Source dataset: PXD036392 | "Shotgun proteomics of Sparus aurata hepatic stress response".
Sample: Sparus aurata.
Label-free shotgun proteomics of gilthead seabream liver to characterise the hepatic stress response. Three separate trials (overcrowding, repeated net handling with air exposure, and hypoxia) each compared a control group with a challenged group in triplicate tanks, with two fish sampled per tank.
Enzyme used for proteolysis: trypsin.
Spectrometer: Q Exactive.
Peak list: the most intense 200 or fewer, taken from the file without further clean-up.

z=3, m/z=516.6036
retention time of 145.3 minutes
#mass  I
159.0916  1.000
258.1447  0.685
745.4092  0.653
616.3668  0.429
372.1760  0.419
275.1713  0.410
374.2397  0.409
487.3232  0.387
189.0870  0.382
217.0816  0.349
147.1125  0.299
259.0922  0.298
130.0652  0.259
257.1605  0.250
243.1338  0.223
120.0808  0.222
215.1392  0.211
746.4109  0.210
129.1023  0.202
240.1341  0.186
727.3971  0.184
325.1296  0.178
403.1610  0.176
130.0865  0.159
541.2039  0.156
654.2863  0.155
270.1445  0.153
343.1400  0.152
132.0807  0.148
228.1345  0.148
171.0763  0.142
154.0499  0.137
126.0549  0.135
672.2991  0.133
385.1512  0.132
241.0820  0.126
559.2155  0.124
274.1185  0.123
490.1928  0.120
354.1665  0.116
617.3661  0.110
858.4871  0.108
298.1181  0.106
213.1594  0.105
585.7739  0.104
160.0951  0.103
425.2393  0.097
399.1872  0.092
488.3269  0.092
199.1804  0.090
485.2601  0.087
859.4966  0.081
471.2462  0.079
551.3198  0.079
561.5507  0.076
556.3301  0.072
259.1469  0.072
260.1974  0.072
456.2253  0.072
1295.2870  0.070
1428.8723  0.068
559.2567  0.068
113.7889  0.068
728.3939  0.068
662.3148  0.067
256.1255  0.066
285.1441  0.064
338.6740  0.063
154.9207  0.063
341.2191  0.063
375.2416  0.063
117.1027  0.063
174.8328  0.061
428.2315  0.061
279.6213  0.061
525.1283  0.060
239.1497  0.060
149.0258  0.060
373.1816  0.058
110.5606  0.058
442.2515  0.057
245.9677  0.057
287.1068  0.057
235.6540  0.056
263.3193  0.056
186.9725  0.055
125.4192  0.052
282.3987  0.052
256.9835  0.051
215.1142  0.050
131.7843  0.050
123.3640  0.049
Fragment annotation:
m/z 147.1125: y1 +K
m/z 275.1713: y2 +Q
m/z 374.2397: y3 +V
m/z 487.3232: y4 +L
m/z 616.3668: y5 +E
m/z 745.4092: y6 +E
m/z 858.4871: y7 +L
m/z 217.0816: b2 +SE
m/z 403.1610: b3 +W
m/z 490.1928: b4 +S
m/z 129.1023: y1-H2O
m/z 130.0865: y1-NH3
m/z 257.1605: y2-H2O
m/z 258.1447: y2-NH3
m/z 235.6540: y4-NH3++
m/z 727.3971: y6-H2O
m/z 385.1512: b3-H2O
m/z 559.2155: b5-H2O
m/z 672.2991: b6-H2O
m/z 189.0870: a2
m/z 213.1594: internal LV
m/z 215.1392: internal LE-CO
m/z 228.1345: internal VQ
m/z 241.0820: internal EE-H2O
m/z 243.1338: internal LE
m/z 259.0922: internal EE
m/z 274.1185: internal WS
m/z 341.2191: internal LVQ
m/z 354.1665: internal LEE-H2O
m/z 372.1760: internal LEE
m/z 471.2462: internal EELV
m/z 485.2601: internal LLEE
m/z 159.0916: immonium W
m/z 160.0951: immonium W 13C
m/z 259.1469: y2-NH3 13C
m/z 373.1816: internal LEE 13C
m/z 375.2416: y3 13C
m/z 488.3269: y4 13C
m/z 617.3661: y5 13C
m/z 728.3939: y6-H2O 13C
m/z 746.4109: y6 13C
m/z 859.4966: y7 13C
ID: SEWSSLLEELVQK (99%)
Modifications: none
Calculated monoisotopic mass: 1546.7879 Da
Precursor mass error: +0.7 ppm
Explained intensity: 68%
Backbone bonds with an ion: 10 of 12
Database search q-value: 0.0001
Protein: ATP-dependent 6-phosphofructokinase (PFKL, A0A671Z490)
Location: 136-148
Precursor neutral mass: 1546.789 Da